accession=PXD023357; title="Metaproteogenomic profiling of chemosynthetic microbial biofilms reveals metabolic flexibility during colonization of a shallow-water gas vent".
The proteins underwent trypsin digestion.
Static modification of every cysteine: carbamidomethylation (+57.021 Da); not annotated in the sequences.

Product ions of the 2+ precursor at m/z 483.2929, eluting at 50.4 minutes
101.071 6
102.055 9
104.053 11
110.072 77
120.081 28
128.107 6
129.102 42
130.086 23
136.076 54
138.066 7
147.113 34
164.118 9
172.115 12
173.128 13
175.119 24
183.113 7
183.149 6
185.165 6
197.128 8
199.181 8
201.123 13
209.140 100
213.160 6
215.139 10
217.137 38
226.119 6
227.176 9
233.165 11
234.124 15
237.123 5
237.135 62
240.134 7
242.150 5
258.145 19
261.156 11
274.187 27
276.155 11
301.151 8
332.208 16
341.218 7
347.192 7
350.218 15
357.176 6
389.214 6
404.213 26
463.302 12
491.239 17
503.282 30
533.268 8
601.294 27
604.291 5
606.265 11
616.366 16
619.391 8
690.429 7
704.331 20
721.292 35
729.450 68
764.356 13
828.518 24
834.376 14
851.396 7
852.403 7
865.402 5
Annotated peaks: 147.113 (y1+); 276.155 (y2+); 347.192 (y3+); 404.213 (y4+); 503.282 (y5+); 616.366 (y6+); 729.450 (y7+); 828.518 (y8+); 237.135 (b2+); 350.218 (b3+); 463.302 (b4+); 619.391 (b6+); 690.429 (b7+); 129.102 (y1-H2O+); 130.086 (y1-NH3+); 258.145 (y2-H2O+); 332.208 (b3-H2O+); 209.140 (a2+); 185.165 (int(VL-CO)); 199.181 (int(LI-CO)); 213.160 (int(VL)); 227.176 (int(LI)); 341.218 (int(IVGA)); 357.176 (int(VGAE)); 102.055 (immonium E); 110.072 (immonium H)
Candidates:
  HVLIVGAEK: 0.99
Mods: none | Formula: C44H76N12O12 | Calculated monoisotopic mass: 964.5706 Da | Error: +0.7 ppm | Share of listed intensity explained: 55% | Precursor neutral mass: 964.571 Da